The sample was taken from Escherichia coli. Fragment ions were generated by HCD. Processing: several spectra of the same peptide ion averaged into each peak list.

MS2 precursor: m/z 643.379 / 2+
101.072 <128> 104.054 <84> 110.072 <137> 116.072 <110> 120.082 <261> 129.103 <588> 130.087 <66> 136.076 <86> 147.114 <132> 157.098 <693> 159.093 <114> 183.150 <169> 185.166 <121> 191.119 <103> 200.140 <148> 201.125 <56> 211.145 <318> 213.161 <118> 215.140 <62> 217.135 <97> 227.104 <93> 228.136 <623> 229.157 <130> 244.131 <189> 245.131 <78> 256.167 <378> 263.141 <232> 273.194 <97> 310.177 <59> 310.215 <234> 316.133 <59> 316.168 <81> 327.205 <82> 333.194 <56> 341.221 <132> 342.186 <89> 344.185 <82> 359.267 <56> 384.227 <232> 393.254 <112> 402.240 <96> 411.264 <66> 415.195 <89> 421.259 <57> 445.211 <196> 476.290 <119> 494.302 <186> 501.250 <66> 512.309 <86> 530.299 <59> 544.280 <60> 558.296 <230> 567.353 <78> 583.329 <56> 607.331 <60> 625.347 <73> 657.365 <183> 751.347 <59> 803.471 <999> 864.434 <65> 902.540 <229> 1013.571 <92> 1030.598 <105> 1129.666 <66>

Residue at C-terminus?
Lysine, i.e. K.

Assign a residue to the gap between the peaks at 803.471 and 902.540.
Spacing 99.069 -> valine (V), residue mass 99.068.

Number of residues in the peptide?
11 residues.

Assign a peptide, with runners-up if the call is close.
* [Carbamyl]-IVQVPFAELVK, firm

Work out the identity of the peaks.
101.072 immonium Q, 120.082 immonium F, 129.103 a1, 130.087 y1-NH3, 147.114 y1, 157.098 b1, 185.166 int LV-CO, 200.140 int VQ-CO, 213.161 int LV, 217.135 int PF-CO, 228.136 int VQ, 229.157 y2-NH3, 245.131 int PF, 256.167 b2, 316.168 int PFA, 327.205 int VQV, 359.267 y3, 384.227 b3, 402.240 y7^2+, 445.211 int PFAE, 558.296 int PFAEL, 657.365 int PFAELV, 803.471 y7, 902.540 y8, 1013.571 y9-NH3, 1030.598 y9, 1129.666 y10

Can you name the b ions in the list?
b1, b2 and b3.

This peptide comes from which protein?
tRNA (guanine-N(7)-)-methyltransferase (trmB, P0A8I5), residues 156 to 166.

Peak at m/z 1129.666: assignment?
That peak, m/z 1129.666, is y10: the last 10 residues (VQVPFAELVK), charge 1+.

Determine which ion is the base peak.
m/z: 803.471 | Ion: y7 | Description: the last 7 residues (PFAELVK), charge 1+